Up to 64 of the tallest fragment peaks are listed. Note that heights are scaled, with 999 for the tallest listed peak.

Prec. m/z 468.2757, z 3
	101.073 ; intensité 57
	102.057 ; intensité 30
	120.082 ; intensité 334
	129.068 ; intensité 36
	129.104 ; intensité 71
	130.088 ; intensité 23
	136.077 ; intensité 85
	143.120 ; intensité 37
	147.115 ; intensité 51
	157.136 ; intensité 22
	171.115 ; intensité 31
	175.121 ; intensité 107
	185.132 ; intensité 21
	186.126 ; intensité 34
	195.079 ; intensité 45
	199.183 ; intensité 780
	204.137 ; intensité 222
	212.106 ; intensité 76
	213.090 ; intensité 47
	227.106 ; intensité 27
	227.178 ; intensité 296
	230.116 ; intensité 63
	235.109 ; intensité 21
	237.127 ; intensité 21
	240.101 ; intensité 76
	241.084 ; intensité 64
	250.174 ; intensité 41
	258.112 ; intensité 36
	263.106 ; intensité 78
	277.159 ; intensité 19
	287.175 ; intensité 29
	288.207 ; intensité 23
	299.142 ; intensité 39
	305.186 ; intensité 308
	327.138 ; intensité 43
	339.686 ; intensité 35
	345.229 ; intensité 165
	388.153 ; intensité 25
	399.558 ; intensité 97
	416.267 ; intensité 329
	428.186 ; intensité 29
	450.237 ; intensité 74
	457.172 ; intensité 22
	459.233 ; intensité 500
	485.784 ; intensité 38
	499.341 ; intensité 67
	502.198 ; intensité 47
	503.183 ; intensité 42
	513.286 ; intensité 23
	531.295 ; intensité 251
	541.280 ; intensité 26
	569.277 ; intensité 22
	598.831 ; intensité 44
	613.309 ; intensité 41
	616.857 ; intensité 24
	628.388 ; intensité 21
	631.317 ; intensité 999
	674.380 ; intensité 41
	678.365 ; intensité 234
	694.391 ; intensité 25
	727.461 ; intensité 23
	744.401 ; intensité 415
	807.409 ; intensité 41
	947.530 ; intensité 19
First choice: VAATLETTVKVDR
ID confidence: low
Peak labels:
	101.073 ; intensité 57 = unassigned
	102.057 ; intensité 30 = unassigned
	120.082 ; intensité 334 = unassigned
	129.068 ; intensité 36 = unassigned
	129.104 ; intensité 71 = unassigned
	130.088 ; intensité 23 = unassigned
	136.077 ; intensité 85 = unassigned
	143.120 ; intensité 37 = a2
	147.115 ; intensité 51 = unassigned
	157.136 ; intensité 22 = unassigned
	171.115 ; intensité 31 = b2
	175.121 ; intensité 107 = y1
	185.132 ; intensité 21 = unassigned
	186.126 ; intensité 34 = unassigned
	195.079 ; intensité 45 = unassigned
	199.183 ; intensité 780 = unassigned
	204.137 ; intensité 222 = unassigned
	212.106 ; intensité 76 = unassigned
	213.090 ; intensité 47 = unassigned
	227.106 ; intensité 27 = unassigned
	227.178 ; intensité 296 = unassigned
	230.116 ; intensité 63 = unassigned
	235.109 ; intensité 21 = unassigned
	237.127 ; intensité 21 = unassigned
	240.101 ; intensité 76 = unassigned
	241.084 ; intensité 64 = unassigned
	250.174 ; intensité 41 = unassigned
	258.112 ; intensité 36 = unassigned
	263.106 ; intensité 78 = unassigned
	277.159 ; intensité 19 = unassigned
	287.175 ; intensité 29 = unassigned
	288.207 ; intensité 23 = unassigned
	299.142 ; intensité 39 = unassigned
	305.186 ; intensité 308 = unassigned
	327.138 ; intensité 43 = unassigned
	339.686 ; intensité 35 = unassigned
	345.229 ; intensité 165 = unassigned
	388.153 ; intensité 25 = unassigned
	399.558 ; intensité 97 = unassigned
	416.267 ; intensité 329 = unassigned
	428.186 ; intensité 29 = unassigned
	450.237 ; intensité 74 = unassigned
	457.172 ; intensité 22 = unassigned
	459.233 ; intensité 500 = unassigned
	485.784 ; intensité 38 = unassigned
	499.341 ; intensité 67 = unassigned
	502.198 ; intensité 47 = unassigned
	503.183 ; intensité 42 = unassigned
	513.286 ; intensité 23 = unassigned
	531.295 ; intensité 251 = unassigned
	541.280 ; intensité 26 = unassigned
	569.277 ; intensité 22 = unassigned
	598.831 ; intensité 44 = unassigned
	613.309 ; intensité 41 = unassigned
	616.857 ; intensité 24 = y11++
	628.388 ; intensité 21 = unassigned
	631.317 ; intensité 999 = unassigned
	674.380 ; intensité 41 = unassigned
	678.365 ; intensité 234 = unassigned
	694.391 ; intensité 25 = unassigned
	727.461 ; intensité 23 = unassigned
	744.401 ; intensité 415 = unassigned
	807.409 ; intensité 41 = unassigned
	947.530 ; intensité 19 = y8

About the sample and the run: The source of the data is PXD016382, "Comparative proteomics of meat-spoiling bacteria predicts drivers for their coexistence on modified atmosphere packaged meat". Recorded for this sample: material: bacterial cells; medium: meat simulation medium; time: exponential growth phase. The proteins underwent trypsin digestion. Recorded with HCD fragmentation (instrument: Q Exactive HF-X).